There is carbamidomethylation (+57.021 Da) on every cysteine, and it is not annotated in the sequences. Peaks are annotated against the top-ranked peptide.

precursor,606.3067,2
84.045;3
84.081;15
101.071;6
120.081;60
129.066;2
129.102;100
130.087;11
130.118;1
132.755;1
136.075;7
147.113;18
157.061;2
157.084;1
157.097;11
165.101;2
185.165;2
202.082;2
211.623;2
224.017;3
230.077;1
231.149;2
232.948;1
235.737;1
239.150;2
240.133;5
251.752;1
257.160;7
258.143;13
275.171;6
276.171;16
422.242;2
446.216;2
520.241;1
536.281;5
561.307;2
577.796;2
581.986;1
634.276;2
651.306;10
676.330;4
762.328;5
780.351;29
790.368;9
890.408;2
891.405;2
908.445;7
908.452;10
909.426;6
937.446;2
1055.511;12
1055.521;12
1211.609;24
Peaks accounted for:
147.113 y1
275.171 y2
422.242 y3
536.281 y4
651.306 y5
780.351 y6
908.445 y7
1055.511 y8
577.796 y9++
157.097 b2
561.307 b5
676.330 b6
790.368 b7
937.446 b8
130.087 y1-NH3
257.160 y2-H2O
258.143 y2-NH3
634.276 y5-NH3
762.328 y6-H2O
446.216 y7-NH3++
129.102 a2
276.171 a3
1211.609 prec
202.082 int. N[Deamidated]N-CO
230.077 int. N[Deamidated]N
520.241 int. FKEN[Deamidated]
84.045 imm(E-H2O)
84.081 imm(K-NH3)
101.071 imm(Q)
120.081 imm(F)
Candidates, best first: {"GVFKEN[Deamidated]NFQK": "98%"}
Error: +0.5 ppm
Bonds covered: 9 of 9
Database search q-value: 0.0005
Neutral mass: 1210.599 Da
Order not shown by the fragments: none

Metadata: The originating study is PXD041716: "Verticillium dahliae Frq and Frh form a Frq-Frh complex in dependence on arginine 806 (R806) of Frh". Origin (species): Verticillium dahliae JR2. Experimental condition: strain: JR2; material: mycelium; medium: simulated xylem medium; time: 2 days; extract: GFP pull-down eluate. Digest: trypsin. Acquisition was done on Q Exactive HF. Note that fragments of known charge are reported as if singly charged.